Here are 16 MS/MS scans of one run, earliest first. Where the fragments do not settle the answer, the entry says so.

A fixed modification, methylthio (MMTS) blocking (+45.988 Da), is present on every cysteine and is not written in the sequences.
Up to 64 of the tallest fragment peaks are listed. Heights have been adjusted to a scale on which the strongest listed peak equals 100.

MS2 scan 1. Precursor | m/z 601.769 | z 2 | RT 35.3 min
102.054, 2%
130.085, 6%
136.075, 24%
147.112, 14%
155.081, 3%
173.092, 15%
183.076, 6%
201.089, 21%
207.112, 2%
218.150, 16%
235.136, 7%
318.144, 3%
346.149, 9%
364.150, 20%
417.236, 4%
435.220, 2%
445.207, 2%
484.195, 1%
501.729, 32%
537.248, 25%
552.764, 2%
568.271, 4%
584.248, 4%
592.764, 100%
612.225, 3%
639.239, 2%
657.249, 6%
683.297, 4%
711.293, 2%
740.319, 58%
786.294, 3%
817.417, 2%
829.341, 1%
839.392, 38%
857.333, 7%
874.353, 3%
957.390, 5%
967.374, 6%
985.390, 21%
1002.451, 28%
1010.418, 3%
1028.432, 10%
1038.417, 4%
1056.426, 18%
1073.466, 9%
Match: EAYVGDEAQAK and a sodium ion in place of a proton (+21.982 Da), position not fixed by the fragments (very likely, 90%)
Peak labels:
- a1, 102.054
- y1-NH3, 130.085
- imm(Y), 136.075
- y1, 147.112
- a2, 173.092
- b2-H2O, 183.076
- b2, 201.089
- y2, 218.150
- b3, 364.150
- b4-H2O, 445.207
- y9^2, 501.729
- y10^2, 537.248
- prec-H2O^2, 592.764
- b6-H2O, 639.239
- b6, 657.249
- y6, 683.297
- y7, 740.319
- b7, 786.294
- y8, 839.392
- b8, 857.333
- a9, 957.390
- b9-H2O, 967.374
- b9, 985.390
- y9, 1002.451
- a10, 1028.432
- b10-H2O, 1038.417
- b10, 1056.426

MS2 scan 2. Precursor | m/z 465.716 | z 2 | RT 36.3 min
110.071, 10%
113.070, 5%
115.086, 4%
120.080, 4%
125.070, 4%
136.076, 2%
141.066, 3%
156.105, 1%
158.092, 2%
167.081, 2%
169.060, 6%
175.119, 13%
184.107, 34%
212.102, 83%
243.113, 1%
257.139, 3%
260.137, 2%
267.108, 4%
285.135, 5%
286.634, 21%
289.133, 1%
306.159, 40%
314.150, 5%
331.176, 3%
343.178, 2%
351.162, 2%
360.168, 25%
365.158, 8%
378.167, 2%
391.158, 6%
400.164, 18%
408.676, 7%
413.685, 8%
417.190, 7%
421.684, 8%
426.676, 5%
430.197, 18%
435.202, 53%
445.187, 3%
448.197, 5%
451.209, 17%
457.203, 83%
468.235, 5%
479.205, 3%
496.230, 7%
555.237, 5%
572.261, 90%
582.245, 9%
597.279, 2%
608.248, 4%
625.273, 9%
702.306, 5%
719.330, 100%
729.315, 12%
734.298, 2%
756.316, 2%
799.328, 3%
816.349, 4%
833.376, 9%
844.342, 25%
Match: (+26.02)-ANFHEMR (very likely, 90%)
PTMs: an acetaldehyde adduct on the N-terminus
Bond coverage: 6 of 6
Peak labels:
- imm(H), 110.071
- imm(F), 120.080
- y1-NH3, 158.092
- y1, 175.119
- a2, 184.107
- b2, 212.102
- int. FH-CO, 257.139
- int. HE, 267.108
- int. FH, 285.135
- y4^2, 286.634
- y2-NH3, 289.133
- y2, 306.159
- a3, 331.176
- y5-H2O^2, 351.162
- y5^2, 360.168
- y6-NH3^2, 408.676
- y6^2, 417.190
- y3, 435.202
- prec-NH3^2, 457.203
- a4, 468.235
- b4-NH3, 479.205
- b4, 496.230
- y4-NH3, 555.237
- y4, 572.261
- a5, 597.279
- b5-NH3, 608.248
- b5, 625.273
- y5-NH3, 702.306
- y5, 719.330
- b6, 756.316
- y6-NH3, 816.349
- y6, 833.376

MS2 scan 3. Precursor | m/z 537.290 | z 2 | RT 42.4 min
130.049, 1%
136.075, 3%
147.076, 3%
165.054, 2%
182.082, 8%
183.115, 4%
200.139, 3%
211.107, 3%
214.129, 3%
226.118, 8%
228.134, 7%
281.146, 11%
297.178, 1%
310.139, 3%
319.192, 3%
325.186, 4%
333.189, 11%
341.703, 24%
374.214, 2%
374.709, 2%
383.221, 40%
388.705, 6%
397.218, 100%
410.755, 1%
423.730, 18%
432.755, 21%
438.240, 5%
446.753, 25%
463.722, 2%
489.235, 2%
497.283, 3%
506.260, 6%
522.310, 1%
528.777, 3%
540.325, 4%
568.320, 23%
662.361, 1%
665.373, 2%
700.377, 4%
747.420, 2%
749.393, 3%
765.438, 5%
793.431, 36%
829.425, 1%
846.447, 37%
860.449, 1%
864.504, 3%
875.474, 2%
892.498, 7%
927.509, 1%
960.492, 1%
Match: LNPSRPVYQ (near certain, 99%)
PTMs: none
Bond coverage: 8 of 8
Peak labels:
- y1-NH3, 130.049
- imm(Y), 136.075
- y1, 147.076
- a2, 200.139
- b2-NH3, 211.107
- b2, 228.134
- y2, 310.139
- b3, 325.186
- b6^2, 333.189
- b7-NH3^2, 374.214
- y7^2, 423.730
- y4-NH3, 489.235
- y4, 506.260
- prec-NH3^2, 528.777
- a5, 540.325
- b5, 568.320
- y5, 662.361
- b6, 665.373
- int. PSRPVY, 700.377
- b7-NH3, 747.420
- y6, 749.393
- y7-NH3, 829.425
- y7, 846.447
- b8, 927.509
- y8, 960.492

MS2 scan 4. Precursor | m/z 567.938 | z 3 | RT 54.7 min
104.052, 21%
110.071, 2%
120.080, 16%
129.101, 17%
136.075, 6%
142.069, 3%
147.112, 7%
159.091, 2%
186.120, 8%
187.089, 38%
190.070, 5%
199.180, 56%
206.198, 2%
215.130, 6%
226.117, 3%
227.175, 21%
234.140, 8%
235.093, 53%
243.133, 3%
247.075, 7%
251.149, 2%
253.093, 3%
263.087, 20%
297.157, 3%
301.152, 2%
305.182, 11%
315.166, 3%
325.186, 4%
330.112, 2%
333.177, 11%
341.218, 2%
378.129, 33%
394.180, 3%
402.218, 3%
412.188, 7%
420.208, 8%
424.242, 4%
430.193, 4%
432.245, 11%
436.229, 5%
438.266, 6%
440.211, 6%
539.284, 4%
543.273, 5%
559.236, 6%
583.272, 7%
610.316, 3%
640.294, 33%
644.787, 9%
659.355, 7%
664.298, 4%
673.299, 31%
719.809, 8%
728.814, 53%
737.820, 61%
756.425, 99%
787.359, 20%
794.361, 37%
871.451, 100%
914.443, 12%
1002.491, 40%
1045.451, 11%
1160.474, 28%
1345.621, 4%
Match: LLEGKDEEFGYDASK at M+1 (near certain, 99%)
PTMs: none
Bond coverage: 13 of 14
Source protein: Heat shock protein 60 (POCTA_138.1.T0600056, A0A8S1V6P5)
Peak labels:
- imm(F), 120.080
- y1-H2O, 129.101
- imm(Y), 136.075
- y1, 147.112
- a2, 199.180
- b2, 227.175
- y2, 234.140
- int. LE, 243.133
- int. EGK-H2O, 297.157
- int. GKD, 301.152
- y3, 305.182
- int. EGK, 315.166
- y7^2, 394.180
- y4, 420.208
- int. EGKD, 430.193
- y5, 583.272
- y6, 640.294
- y11^2, 644.787
- y12-H2O^2, 664.298
- y12^2, 673.299
- y13-H2O^2, 728.814
- y13^2, 737.820
- y7, 787.359
- y14^2, 794.361
- b8, 914.443
- y9, 1045.451
- y10, 1160.474

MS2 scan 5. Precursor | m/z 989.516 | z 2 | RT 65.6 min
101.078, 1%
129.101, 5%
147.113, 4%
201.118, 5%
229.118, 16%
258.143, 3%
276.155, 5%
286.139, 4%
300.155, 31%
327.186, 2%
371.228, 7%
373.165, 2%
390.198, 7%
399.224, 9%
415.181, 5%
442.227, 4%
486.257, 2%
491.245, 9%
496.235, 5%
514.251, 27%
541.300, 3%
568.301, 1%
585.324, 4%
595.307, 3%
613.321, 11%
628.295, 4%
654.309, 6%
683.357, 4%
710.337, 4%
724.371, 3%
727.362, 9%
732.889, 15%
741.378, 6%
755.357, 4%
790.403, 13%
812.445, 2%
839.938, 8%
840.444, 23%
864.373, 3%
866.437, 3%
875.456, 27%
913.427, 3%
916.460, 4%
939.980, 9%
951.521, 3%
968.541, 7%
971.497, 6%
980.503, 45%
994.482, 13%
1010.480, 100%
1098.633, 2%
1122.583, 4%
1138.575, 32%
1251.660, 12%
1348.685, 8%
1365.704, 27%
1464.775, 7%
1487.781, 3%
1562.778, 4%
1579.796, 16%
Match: no reliable match

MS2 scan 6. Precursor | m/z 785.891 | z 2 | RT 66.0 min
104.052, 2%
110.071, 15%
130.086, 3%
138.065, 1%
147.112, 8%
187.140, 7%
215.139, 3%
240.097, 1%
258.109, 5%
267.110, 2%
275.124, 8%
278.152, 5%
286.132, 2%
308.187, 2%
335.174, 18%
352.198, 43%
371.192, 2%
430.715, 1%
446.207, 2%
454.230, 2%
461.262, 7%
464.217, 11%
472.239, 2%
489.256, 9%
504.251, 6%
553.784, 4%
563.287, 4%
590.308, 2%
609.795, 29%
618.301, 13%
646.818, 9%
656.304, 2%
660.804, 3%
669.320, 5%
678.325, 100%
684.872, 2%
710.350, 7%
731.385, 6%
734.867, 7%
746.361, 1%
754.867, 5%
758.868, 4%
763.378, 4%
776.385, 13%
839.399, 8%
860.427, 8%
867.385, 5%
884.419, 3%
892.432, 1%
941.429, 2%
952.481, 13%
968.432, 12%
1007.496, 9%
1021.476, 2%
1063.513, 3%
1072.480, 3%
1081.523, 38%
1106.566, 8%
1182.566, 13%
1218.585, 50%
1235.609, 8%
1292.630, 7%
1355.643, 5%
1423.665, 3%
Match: TLHHEIEFVEGMK at M+1 (near certain, 99%)
PTMs: none
Bond coverage: 12 of 12
Peak labels:
- imm(M), 104.052
- imm(H), 110.071
- y1-NH3, 130.086
- y1, 147.112
- b2, 215.139
- int. HE, 267.110
- int. HH, 275.124
- y2, 278.152
- y3, 335.174
- b3, 352.198
- b7^2, 430.715
- y4-H2O, 446.207
- a4, 461.262
- y4, 464.217
- b4, 489.256
- b8^2, 504.251
- b9^2, 553.784
- y5, 563.287
- a5, 590.308
- y10^2, 609.795
- b5, 618.301
- b11^2, 646.818
- y11-H2O^2, 669.320
- y11^2, 678.325
- y6, 710.350
- b6, 731.385
- y12^2, 734.867
- prec-H2O^2, 776.385
- y7, 839.399
- b7, 860.427
- y8, 952.481
- b8, 1007.496
- y9-H2O, 1063.513
- y9, 1081.523
- b9, 1106.566
- y10, 1218.585
- b10, 1235.609
- b11, 1292.630
- y11, 1355.643
- b12, 1423.665

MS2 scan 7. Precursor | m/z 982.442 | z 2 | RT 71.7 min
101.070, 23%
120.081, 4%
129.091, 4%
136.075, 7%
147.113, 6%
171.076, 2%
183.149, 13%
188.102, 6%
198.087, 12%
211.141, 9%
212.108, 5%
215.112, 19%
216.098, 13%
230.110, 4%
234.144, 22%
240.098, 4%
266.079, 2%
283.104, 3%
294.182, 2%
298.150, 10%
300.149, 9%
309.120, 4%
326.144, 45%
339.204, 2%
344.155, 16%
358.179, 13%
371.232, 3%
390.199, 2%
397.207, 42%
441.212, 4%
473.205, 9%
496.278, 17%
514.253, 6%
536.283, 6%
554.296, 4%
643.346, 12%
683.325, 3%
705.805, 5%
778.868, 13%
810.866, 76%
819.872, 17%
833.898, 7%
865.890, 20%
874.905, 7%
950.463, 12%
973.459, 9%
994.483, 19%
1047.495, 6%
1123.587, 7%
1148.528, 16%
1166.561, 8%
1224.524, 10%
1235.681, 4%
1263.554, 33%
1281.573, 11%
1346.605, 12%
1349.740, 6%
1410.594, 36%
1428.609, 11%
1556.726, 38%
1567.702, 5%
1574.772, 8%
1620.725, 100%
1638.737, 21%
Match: NTQPIM(+15.99)DTD(-18.01)GSYFVYSK (likely, 75%); NTQPIM(+15.99)DT(-18.01)DGSYFVYSK (long shot, 10%)
These differ only in where the modification sits.
Peak labels for the leading candidate:
- imm(Q), 101.070
- imm(F), 120.081
- imm(Y), 136.075
- y1, 147.113
- a2, 188.102
- b2-H2O, 198.087
- b2, 216.098
- y2, 234.144
- b3-H2O, 326.144
- int. QPI, 339.204
- b3, 344.155
- int. PIM(+15.99), 358.179
- y3, 397.207
- b4, 441.212
- int. PIM(+15.99)D, 473.205
- y4, 496.278
- b5-H2O, 536.283
- b5, 554.296
- y5, 643.346
- b6-H2O, 683.325
- y12^2, 705.805
- y14-CH4SO^2, 778.868
- y14^2, 810.866
- y15-H2O^2, 865.890
- y15^2, 874.905
- y8, 950.463
- y9, 1047.495
- y10, 1148.528
- y11, 1263.554
- y12, 1410.594
- y14-CH4SO, 1556.726
- b14, 1567.702
- y14, 1620.725

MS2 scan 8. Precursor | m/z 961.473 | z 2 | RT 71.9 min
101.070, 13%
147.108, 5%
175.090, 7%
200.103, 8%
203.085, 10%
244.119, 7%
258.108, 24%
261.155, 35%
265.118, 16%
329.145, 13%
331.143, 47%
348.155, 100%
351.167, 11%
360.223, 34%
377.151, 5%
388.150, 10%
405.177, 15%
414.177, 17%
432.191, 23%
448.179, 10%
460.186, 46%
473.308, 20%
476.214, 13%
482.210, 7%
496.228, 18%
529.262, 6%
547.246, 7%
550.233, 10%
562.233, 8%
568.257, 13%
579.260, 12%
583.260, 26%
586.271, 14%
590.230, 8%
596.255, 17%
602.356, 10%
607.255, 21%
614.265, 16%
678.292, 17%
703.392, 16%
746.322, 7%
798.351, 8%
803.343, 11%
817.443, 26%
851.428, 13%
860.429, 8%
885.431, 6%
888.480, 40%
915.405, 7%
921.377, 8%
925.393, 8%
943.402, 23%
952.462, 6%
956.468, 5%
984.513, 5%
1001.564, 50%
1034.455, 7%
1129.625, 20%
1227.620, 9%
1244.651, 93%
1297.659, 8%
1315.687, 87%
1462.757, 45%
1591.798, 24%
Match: MAQEFAN(+0.98)QLANTEIVNK (very likely, 95%)
PTMs: deamidation on N7
Bond coverage: 14 of 16
Source protein: Uncharacterized protein (PSON_ATCC_30995.1.T0880154, A0A8S1PVU4)
Peak labels:
- imm(Q), 101.070
- a2, 175.090
- int. AQ, 200.103
- b2, 203.085
- int. QE, 258.108
- y2, 261.155
- int. AQE, 329.145
- b3, 331.143
- int. EFA, 348.155
- y3, 360.223
- int. QEF, 405.177
- a4, 432.191
- b4, 460.186
- y4, 473.308
- int. AQEF, 476.214
- a5, 579.260
- b5-NH3, 590.230
- y5, 602.356
- b5, 607.255
- b6, 678.292
- y6, 703.392
- y7, 817.443
- y15-H2O^2, 851.428
- y15^2, 860.429
- y8, 888.480
- b8, 921.377
- prec-H2O^2, 952.462
- y9, 1001.564
- b9, 1034.455
- y10, 1129.625
- y11-NH3, 1227.620
- y11, 1244.651
- y12, 1315.687
- y13, 1462.757
- y14, 1591.798

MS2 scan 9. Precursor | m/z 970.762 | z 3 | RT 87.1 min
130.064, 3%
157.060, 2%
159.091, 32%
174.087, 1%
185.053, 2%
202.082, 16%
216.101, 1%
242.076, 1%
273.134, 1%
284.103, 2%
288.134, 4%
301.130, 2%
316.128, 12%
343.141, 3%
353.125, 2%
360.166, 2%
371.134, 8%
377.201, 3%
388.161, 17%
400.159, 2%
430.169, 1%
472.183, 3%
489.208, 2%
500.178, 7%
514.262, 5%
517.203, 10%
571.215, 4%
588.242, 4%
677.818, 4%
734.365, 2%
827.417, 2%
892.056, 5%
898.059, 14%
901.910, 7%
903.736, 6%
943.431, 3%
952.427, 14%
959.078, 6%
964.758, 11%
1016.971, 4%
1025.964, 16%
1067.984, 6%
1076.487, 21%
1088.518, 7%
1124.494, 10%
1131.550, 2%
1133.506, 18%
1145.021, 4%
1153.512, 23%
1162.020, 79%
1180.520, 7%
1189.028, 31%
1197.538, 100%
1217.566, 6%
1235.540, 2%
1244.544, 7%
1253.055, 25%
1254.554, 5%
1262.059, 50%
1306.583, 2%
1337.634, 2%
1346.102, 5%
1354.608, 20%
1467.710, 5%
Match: SNWEAGNTFTCSVLHEGLHNH(+15.99)HTEK (long shot, 35%); SNWEAGNTFTCSVLHEGLH(+15.99)NHHTEK (long shot, 35%); another sequence or form (long shot, 30%)
These differ only in where the modification sits.
Peak labels for the leading candidate:
- imm(W), 159.091
- a2, 174.087
- b2-NH3, 185.053
- b2, 202.082
- int. NW-CO, 273.134
- int. WE-CO, 288.134
- int. NW, 301.130
- int. WE, 316.128
- a3, 360.166
- b3-NH3, 371.134
- y3, 377.201
- b3, 388.161
- int. NWE, 430.169
- a4, 489.208
- b4-NH3, 500.178
- y4, 514.262
- b4, 517.203
- b5-NH3, 571.215
- b5, 588.242
- y11^2, 677.818
- y12^2, 734.365
- y14^2, 827.417
- y15^2, 901.910
- y23^3, 903.736
- y16-H2O^2, 943.431
- y16^2, 952.427
- prec-H2O^3, 964.758
- y17-H2O^2, 1016.971
- y17^2, 1025.964
- y18-NH3^2, 1067.984
- y18^2, 1076.487
- y9, 1088.518
- y19-H2O^2, 1124.494
- y19^2, 1133.506
- y20-NH3^2, 1153.512
- y20^2, 1162.020
- y21-NH3^2, 1189.028
- y21^2, 1197.538
- y10, 1217.566
- y22-H2O^2, 1253.055
- y22^2, 1262.059
- y23-H2O^2, 1346.102
- y11, 1354.608
- y12, 1467.710

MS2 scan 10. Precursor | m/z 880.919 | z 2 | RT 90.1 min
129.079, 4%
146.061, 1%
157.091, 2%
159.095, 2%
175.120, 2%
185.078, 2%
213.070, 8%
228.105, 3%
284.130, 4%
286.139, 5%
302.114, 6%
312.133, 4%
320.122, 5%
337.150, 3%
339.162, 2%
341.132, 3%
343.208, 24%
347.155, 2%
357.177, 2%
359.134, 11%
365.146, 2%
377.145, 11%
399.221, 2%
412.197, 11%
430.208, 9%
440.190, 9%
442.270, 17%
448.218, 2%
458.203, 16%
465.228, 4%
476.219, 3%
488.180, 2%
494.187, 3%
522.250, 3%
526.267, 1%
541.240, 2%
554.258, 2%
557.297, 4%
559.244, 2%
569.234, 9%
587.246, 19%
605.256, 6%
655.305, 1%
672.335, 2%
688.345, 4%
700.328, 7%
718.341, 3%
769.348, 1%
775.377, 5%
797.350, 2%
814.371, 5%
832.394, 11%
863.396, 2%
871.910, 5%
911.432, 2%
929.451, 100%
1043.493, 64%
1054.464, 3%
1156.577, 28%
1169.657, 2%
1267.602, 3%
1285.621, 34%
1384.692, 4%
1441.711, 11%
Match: EW(+3.99)GVEINPGSMDVPAR (very likely, 90%)
PTMs: oxidation to kynurenine on W2
Bond coverage: 10 of 15
Peak labels:
- y1, 175.120
- int. GVE, 286.139
- b2-H2O, 302.114
- b2, 320.122
- y3, 343.208
- int. EIN, 357.177
- b3-H2O, 359.134
- b3, 377.145
- int. GVEI, 399.221
- a4, 448.218
- b4-H2O, 458.203
- y9^2, 465.228
- b4, 476.219
- int. PGSMD, 488.180
- y10^2, 522.250
- b5-H2O, 587.246
- b5, 605.256
- y6, 688.345
- b6-H2O, 700.328
- b6, 718.341
- y7, 775.377
- b7-H2O, 814.371
- prec-H2O^2, 871.910
- b8-H2O, 911.432
- y10, 1043.493
- y11, 1156.577
- y12-H2O, 1267.602
- y12, 1285.621
- y13, 1384.692
- y14, 1441.711

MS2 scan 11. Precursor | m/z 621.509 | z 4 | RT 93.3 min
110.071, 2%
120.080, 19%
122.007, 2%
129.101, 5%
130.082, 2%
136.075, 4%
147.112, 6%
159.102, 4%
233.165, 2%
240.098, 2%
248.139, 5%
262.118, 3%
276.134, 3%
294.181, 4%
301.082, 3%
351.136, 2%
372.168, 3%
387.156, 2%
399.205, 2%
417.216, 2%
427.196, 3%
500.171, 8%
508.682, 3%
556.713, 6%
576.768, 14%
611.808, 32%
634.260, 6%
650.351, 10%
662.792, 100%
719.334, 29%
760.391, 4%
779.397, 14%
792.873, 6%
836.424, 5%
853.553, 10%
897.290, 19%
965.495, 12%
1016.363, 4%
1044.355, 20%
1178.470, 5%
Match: YAHCLCNFIGDNYDDRDQVK at M+2 (very likely, 90%)
PTMs: only the fixed ones
Bond coverage: 7 of 19
Peak labels:
- imm(H), 110.071
- imm(F), 120.080
- y1-H2O, 129.101
- imm(Y), 136.075
- y1, 147.112
- int. NF, 262.118
- b3, 372.168
- y9^2, 576.768
- y11^2, 662.792
- y12^2, 719.334
- y6, 760.391
- y13^2, 792.873
- b7, 897.290
- a8, 1016.363
- b8, 1044.355

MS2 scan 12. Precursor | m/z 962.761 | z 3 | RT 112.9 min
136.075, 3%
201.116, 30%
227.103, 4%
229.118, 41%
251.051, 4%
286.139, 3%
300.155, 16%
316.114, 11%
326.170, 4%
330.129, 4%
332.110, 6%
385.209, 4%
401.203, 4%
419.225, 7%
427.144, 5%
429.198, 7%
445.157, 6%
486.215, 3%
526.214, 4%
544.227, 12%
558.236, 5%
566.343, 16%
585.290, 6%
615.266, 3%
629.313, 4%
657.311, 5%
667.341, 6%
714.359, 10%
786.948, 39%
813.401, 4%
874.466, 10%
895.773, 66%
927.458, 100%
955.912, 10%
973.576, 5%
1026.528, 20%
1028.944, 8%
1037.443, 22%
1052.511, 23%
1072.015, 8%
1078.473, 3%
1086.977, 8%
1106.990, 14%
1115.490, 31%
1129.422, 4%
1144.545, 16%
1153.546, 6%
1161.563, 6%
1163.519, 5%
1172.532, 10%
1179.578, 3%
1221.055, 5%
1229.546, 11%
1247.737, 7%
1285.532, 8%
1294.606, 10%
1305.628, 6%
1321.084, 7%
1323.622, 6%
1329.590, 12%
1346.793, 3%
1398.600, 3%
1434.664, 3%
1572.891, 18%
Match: VEAEDLGVYYCFQGSH(+15.99)VPYTFGGGTK (very likely, 90%)
PTMs: oxidation on H16
Bond coverage: 15 of 25
Peak labels:
- imm(Y), 136.075
- b2, 229.118
- int. DLG, 286.139
- b3, 300.155
- int. AED, 316.114
- int. EAE, 330.129
- int. DLGV, 385.209
- a4, 401.203
- y5, 419.225
- b4, 429.198
- int. EAED, 445.157
- b5-H2O, 526.214
- b5, 544.227
- a6, 629.313
- b6, 657.311
- y7, 667.341
- b8, 813.401
- y9, 927.458
- y17^2, 955.912
- y10, 1026.528
- b18^2, 1028.944
- y18^2, 1037.443
- y19-NH3^2, 1078.473
- y19^2, 1086.977
- y20^2, 1115.490
- y11-H2O, 1161.563
- y21-NH3^2, 1163.519
- y11, 1179.578
- y22^2, 1229.546
- y13-H2O, 1305.628
- y13, 1323.622
- y24^2, 1329.590
- y14-NH3, 1434.664

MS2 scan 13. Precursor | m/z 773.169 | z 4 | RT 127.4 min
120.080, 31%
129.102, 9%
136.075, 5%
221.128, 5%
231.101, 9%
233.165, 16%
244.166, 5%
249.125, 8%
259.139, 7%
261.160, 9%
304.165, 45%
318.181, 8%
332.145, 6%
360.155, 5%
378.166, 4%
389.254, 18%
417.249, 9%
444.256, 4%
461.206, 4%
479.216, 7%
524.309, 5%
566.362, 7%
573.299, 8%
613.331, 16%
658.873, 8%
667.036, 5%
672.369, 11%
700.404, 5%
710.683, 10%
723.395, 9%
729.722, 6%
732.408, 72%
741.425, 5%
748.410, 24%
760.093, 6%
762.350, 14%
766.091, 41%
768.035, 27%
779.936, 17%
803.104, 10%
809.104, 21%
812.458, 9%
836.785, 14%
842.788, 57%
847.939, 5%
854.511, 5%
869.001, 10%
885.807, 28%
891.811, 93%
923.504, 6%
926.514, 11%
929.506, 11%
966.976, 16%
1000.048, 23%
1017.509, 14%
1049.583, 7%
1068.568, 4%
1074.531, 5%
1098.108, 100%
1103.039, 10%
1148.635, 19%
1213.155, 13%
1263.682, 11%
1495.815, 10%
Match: no peptide assigned

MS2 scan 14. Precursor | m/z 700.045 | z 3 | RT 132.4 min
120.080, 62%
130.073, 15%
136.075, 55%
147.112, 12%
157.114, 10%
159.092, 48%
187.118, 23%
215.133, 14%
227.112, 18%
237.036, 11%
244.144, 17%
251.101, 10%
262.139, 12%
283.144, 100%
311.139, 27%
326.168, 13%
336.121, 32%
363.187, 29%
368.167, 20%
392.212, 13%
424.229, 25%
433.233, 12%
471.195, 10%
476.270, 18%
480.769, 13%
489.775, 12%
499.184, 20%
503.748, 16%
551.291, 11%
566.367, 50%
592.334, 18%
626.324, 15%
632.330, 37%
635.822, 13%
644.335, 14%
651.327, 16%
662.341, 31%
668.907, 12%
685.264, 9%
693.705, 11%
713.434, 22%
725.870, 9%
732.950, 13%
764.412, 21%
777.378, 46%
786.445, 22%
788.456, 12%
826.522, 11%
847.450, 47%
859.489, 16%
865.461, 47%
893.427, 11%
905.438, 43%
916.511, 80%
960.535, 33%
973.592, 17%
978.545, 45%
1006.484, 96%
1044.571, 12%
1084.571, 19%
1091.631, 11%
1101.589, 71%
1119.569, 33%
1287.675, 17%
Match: IAPHTMITLLTQDWLTDK at M+1 (very likely, 90%)
PTMs: none
Bond coverage: 11 of 17
Peak labels:
- y1, 147.112
- imm(W), 159.092
- y2, 262.139
- b6^2, 326.168
- y3, 363.187
- b8-H2O^2, 424.229
- b8^2, 433.233
- y4, 476.270
- b9-H2O^2, 480.769
- b9^2, 489.775
- y8^2, 503.748
- y5-H2O, 644.335
- b6, 651.327
- prec-H2O^3, 693.705
- b7, 764.412
- y6, 777.378
- b8-H2O, 847.450
- b8, 865.461
- y7, 905.438
- b9-H2O, 960.535
- b9, 978.545
- y8, 1006.484
- b10, 1091.631
- y9, 1119.569

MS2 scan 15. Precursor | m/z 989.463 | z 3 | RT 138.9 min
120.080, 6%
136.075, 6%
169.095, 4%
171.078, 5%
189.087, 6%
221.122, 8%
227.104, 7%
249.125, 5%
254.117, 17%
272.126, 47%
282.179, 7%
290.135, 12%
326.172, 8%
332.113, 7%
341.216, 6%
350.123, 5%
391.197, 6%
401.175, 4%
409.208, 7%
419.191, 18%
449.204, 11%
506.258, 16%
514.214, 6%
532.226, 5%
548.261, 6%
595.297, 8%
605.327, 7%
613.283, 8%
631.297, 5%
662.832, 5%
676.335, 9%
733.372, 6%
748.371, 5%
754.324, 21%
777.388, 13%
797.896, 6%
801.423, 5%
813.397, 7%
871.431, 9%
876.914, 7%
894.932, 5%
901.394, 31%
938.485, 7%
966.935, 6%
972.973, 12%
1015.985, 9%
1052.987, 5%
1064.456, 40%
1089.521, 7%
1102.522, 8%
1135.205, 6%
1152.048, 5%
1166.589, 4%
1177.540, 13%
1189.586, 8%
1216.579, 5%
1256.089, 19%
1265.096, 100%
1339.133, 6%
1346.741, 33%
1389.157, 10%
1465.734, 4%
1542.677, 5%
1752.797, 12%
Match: STTFPEVVNHTPLSDYLYFCVGSSGAK at M+1 (near certain, 99%)
PTMs: only the fixed ones
Bond coverage: 16 of 26
Source protein: Uncharacterized protein (POCTA_138.1.T0090058, A0A8S1SCR8)
Peak labels:
- imm(F), 120.080
- imm(Y), 136.075
- b2-H2O, 171.078
- b2, 189.087
- int. PE, 227.104
- int. TF, 249.125
- b3-H2O, 272.126
- b3, 290.135
- int. PEV, 326.172
- b4-H2O, 419.191
- y6, 506.258
- b10-NH3^2, 548.261
- y7, 605.327
- y8, 754.324
- b15^2, 813.397
- b16^2, 894.932
- y9, 901.394
- y19^2, 1052.987
- y10, 1064.456
- y20^2, 1102.522
- y21^2, 1152.048
- y11, 1177.540
- y22^2, 1216.579
- y23-H2O^2, 1256.089
- y23^2, 1265.096
- y25^2, 1389.157
- y14, 1542.677
- y16, 1752.797

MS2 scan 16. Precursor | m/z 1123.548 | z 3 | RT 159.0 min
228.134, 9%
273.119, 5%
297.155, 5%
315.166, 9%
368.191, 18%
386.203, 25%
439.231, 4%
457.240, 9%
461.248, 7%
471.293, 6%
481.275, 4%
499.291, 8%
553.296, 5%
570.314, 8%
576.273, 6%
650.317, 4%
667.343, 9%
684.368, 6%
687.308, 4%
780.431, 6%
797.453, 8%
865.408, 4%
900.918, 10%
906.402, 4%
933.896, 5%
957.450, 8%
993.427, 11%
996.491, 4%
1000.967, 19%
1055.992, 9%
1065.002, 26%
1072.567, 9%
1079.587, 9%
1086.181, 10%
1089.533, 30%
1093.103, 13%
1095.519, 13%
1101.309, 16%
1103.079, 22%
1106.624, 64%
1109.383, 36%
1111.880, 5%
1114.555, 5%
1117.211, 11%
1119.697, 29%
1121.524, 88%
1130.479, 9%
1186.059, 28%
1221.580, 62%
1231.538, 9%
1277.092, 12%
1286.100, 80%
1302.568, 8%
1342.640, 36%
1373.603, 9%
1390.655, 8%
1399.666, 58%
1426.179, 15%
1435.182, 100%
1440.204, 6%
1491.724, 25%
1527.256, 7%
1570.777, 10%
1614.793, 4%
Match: LNSAIANLEAEIQSLADQLAATHSSQDDNTAR at M+1 (near certain, 99%)
PTMs: none
Bond coverage: 21 of 31
Peak labels:
- b2, 228.134
- int. NSA, 273.119
- b3-H2O, 297.155
- b3, 315.166
- b4-H2O, 368.191
- b4, 386.203
- y4, 461.248
- a5, 471.293
- b5-H2O, 481.275
- b5, 499.291
- b6-NH3, 553.296
- y5, 576.273
- b7-NH3, 667.343
- b7, 684.368
- y13^2, 687.308
- b8-NH3, 780.431
- b8, 797.453
- y17^2, 900.918
- y8, 906.402
- y18^2, 957.450
- y9, 993.427
- y19^2, 1000.967
- y20-H2O^2, 1055.992
- y20^2, 1065.002
- prec-H2O^3, 1117.211
- y10, 1130.479
- y22^2, 1186.059
- y23^2, 1221.580
- y11, 1231.538
- y24-H2O^2, 1277.092
- y24^2, 1286.100
- y12, 1302.568
- y25^2, 1342.640
- y13, 1373.603
- y26-H2O^2, 1390.655
- y26^2, 1399.666
- y27-H2O^2, 1426.179
- y27^2, 1435.182
- y28^2, 1491.724
- y29^2, 1527.256

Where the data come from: Peptides were produced with trypsin as the protease. Instrument used: LTQ Orbitrap Elite.